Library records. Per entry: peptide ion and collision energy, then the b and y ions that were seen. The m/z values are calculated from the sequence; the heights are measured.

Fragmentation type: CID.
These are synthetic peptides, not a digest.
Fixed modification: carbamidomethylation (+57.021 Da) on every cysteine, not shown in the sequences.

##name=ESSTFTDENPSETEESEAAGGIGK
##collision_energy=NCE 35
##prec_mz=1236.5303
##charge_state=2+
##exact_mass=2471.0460
| mass/charge | rel. int. % | assignment |
| ---: | ---: | ---: |
| 374.240 | 2 | y4+ |
| 405.162 | 1 | b4+ |
| 431.261 | 8 | y5+ |
| 502.298 | 7 | y6+ |
| 552.230 | 1 | b5+ |
| 573.336 | 8 | y7+ |
| 574.775 | 2 | y12++ |
| 639.296 | 1 | y13++ |
| 653.278 | 1 | b6+ |
| 702.378 | 4 | y8+ |
| 768.305 | 4 | b7+ |
| 788.360 | 1 | y16++ |
| 789.410 | 14 | y9+ |
| 852.882 | 1 | y17++ |
| 897.347 | 3 | b8+ |
| 910.395 | 1 | y18++ |
| 918.453 | 11 | y10+ |
| 960.919 | 2 | y19++ |
| 1011.390 | 12 | b9+ |
| 1034.453 | 3 | y20++ |
| 1047.495 | 13 | y11+ |
| 1108.443 | 1 | b10+ |
| 1148.543 | 42 | y12+ |
| 1195.475 | 2 | b11+ |
| 1277.586 | 8 | y13+ |
| 1324.518 | 7 | b12+ |
| 1364.618 | 7 | y14+ |
| 1425.565 | 3 | b13+ |
| 1461.670 | 100 | y15+ |
| 1554.608 | 3 | b14+ |
| 1575.713 | 34 | y16+ |
| 1683.650 | 4 | b15+ |
| 1704.756 | 12 | y17+ |
| 1770.682 | 2 | b16+ |
| 1819.783 | 11 | y18+ |
| 1899.725 | 3 | b17+ |
| 1920.830 | 11 | y19+ |
| 1970.762 | 3 | b18+ |
//

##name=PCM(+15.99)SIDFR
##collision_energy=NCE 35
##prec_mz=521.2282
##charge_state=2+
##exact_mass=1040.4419
| mass/charge | rel. int. % | assignment |
| ---: | ---: | ---: |
| 175.119 | 3 | y1+ |
| 258.091 | 22 | b2+ |
| 275.653 | 1 | y4++ |
| 319.169 | 1 | y5++ |
| 322.187 | 100 | y2+ |
| 392.687 | 2 | y6++ |
| 405.126 | 11 | b3+ |
| 437.214 | 15 | y3+ |
| 472.702 | 45 | y7++ |
| 492.158 | 7 | b4+ |
| 550.298 | 5 | y4+ |
| 605.242 | 5 | b5+ |
| 637.330 | 25 | y5+ |
| 720.269 | 87 | b6+ |
| 784.366 | 48 | y6+ |
| 867.338 | 2 | b7+ |
| 944.396 | 12 | y7+ |
//

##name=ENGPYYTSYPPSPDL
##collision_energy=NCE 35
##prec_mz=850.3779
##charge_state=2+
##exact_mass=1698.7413
| mass/charge | rel. int. % | assignment |
| ---: | ---: | ---: |
| 247.129 | 1 | y2+ |
| 301.114 | 1 | b3+ |
| 344.182 | 19 | y3+ |
| 398.167 | 1 | b4+ |
| 431.214 | 1 | y4+ |
| 528.266 | 5 | y5+ |
| 561.230 | 2 | b5+ |
| 625.319 | 100 | y6+ |
| 724.294 | 5 | b6+ |
| 788.383 | 29 | y7+ |
| 825.341 | 6 | b7+ |
| 875.415 | 7 | y8+ |
| 912.373 | 7 | b8+ |
| 976.462 | 17 | y9+ |
| 1075.437 | 33 | b9+ |
| 1139.526 | 9 | y10+ |
| 1172.490 | 1 | b10+ |
| 1269.542 | 2 | b11+ |
| 1302.589 | 3 | y11+ |
| 1356.574 | 7 | b12+ |
| 1399.642 | 1 | y12+ |
| 1453.627 | 2 | b13+ |
| 1456.663 | 5 | y13+ |
//

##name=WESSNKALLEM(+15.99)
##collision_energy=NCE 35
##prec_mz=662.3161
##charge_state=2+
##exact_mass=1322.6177
| mass/charge | rel. int. % | assignment |
| ---: | ---: | ---: |
| 295.096 | 28 | y2+ |
| 316.129 | 34 | b2+ |
| 403.161 | 6 | b3+ |
| 408.180 | 46 | y3+ |
| 458.730 | 1 | b8++ |
| 490.193 | 2 | b4+ |
| 504.755 | 2 | y9++ |
| 515.272 | 1 | b9++ |
| 521.264 | 14 | y4+ |
| 569.276 | 2 | y10++ |
| 579.793 | 8 | b10++ |
| 592.301 | 16 | y5+ |
| 604.236 | 6 | b5+ |
| 720.396 | 8 | y6+ |
| 732.331 | 13 | b6+ |
| 803.368 | 13 | b7+ |
| 834.439 | 9 | y7+ |
| 916.452 | 68 | b8+ |
| 921.471 | 13 | y8+ |
| 1008.503 | 100 | y9+ |
| 1029.536 | 80 | b9+ |
| 1137.546 | 4 | y10+ |
| 1158.579 | 59 | b10+ |
//